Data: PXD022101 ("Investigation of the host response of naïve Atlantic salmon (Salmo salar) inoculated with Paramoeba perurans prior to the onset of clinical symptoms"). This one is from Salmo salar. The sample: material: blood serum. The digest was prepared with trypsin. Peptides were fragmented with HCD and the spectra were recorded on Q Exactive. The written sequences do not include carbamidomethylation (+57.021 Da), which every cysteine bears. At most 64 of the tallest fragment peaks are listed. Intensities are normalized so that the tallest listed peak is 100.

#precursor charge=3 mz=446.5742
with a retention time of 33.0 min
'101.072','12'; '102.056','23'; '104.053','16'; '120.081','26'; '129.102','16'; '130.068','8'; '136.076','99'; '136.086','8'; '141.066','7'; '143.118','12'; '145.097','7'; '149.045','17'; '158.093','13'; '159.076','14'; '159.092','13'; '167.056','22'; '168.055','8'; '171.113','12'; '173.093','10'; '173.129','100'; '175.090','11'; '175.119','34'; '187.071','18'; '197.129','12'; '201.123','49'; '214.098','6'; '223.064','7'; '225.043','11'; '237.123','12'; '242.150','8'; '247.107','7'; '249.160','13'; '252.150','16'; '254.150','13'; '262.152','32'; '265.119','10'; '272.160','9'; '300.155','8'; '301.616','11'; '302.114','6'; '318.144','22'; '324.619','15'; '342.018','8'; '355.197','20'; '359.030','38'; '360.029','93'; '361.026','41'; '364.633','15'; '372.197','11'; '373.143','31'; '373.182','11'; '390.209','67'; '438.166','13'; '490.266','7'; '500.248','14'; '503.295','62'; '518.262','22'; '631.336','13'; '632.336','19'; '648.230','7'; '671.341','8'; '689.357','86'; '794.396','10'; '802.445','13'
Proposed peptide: TVATYLGEIQSR
Certainty: firm, 99%
Modified residues: none
Intensity explained: 61%
Order taken from the database: T1-V2, T4-Y5
Annotated peaks:
'101.072','12' [Q immonium]; '102.056','23' [E immonium]; '104.053','16' [none]; '120.081','26' [none]; '129.102','16' [none]; '130.068','8' [none]; '136.076','99' [Y immonium]; '136.086','8' [none]; '141.066','7' [none]; '143.118','12' [int VA-CO]; '145.097','7' [int AT-CO]; '149.045','17' [none]; '158.093','13' [y1-NH3]; '159.076','14' [int GE-CO]; '159.092','13' [none]; '167.056','22' [none]; '168.055','8' [none]; '171.113','12' [int VA]; '173.093','10' [int AT]; '173.129','100' [a2]; '175.090','11' [none]; '175.119','34' [y1]; '187.071','18' [int GE]; '197.129','12' [none]; '201.123','49' [b2]; '214.098','6' [none]; '223.064','7' [none]; '225.043','11' [none]; '237.123','12' [int TY-CO]; '242.150','8' [int IQ]; '247.107','7' [int TY-H2O]; '249.160','13' [none]; '252.150','16' [y4(2+)]; '254.150','13' [b3-H2O]; '262.152','32' [y2]; '265.119','10' [int TY]; '272.160','9' [b3]; '300.155','8' [int LGE]; '301.616','11' [none]; '302.114','6' [none]; '318.144','22' [none]; '324.619','15' [none]; '342.018','8' [none]; '355.197','20' [b4-H2O]; '359.030','38' [none]; '360.029','93' [none]; '361.026','41' [none]; '364.633','15' [none]; '372.197','11' [y3-H2O]; '373.143','31' [none]; '373.182','11' [y3-NH3]; '390.209','67' [y3]; '438.166','13' [none]; '490.266','7' [none]; '500.248','14' [none]; '503.295','62' [y4]; '518.262','22' [b5-H2O]; '631.336','13' [none]; '632.336','19' [y5]; '648.230','7' [none]; '671.341','8' [y6-H2O]; '689.357','86' [y6]; '794.396','10' [none]; '802.445','13' [y7]